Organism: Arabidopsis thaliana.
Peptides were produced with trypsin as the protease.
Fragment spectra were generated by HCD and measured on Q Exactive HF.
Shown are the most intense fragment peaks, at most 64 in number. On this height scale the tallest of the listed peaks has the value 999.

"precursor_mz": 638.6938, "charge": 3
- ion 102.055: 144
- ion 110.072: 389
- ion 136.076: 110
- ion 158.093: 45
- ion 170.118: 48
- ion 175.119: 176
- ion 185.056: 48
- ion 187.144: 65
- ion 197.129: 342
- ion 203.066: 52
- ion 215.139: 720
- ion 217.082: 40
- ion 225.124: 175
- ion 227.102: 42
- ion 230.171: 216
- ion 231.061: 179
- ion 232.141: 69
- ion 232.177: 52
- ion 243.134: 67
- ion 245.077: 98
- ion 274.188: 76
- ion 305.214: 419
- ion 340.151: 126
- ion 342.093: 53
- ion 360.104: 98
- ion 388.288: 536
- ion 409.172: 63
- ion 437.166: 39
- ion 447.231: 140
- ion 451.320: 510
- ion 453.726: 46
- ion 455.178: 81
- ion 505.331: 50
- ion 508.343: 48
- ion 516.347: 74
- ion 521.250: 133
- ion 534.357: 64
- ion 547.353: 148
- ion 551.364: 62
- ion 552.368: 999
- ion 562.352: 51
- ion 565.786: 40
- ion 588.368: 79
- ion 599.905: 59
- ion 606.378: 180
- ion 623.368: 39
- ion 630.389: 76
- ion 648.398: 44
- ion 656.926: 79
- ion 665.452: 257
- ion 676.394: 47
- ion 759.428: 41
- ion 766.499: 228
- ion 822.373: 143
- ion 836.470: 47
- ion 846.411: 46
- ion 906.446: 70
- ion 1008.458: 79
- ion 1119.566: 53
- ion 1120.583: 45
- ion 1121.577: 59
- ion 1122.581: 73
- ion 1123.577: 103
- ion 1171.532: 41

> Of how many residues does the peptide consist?
Peptide length = 11 residues.

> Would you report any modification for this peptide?
Yes (a TMTpro tag on K7 and a TMTpro tag on K11).

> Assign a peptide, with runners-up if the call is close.
EIDDENK(+304.21)TLTK(+304.21) (0.99)

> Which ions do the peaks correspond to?
  102.055 a1
  203.066 int(DD-CO)
  215.139 a2
  217.082 int(DE-CO)
  225.124 b2-H2O
  231.061 int(DD)
  243.134 b2
  245.077 int(DE)
  305.214 cleaved tag
  340.151 b3-H2O
  342.093 int(DDE-H2O)
  360.104 int(DDE)
  451.320 y1
  455.178 b4-H2O
  534.357 y2-H2O
  547.353 int(NK(+304.21))
  552.368 y2
  565.786 b7-H2O^2+
  599.905 y5^2+
  630.389 int(NK(+304.21)T-H2O)
  648.398 int(NK(+304.21)T)
  656.926 y6^2+
  665.452 y3
  676.394 int(ENK(+304.21))
  766.499 y4
  836.470 y9^2+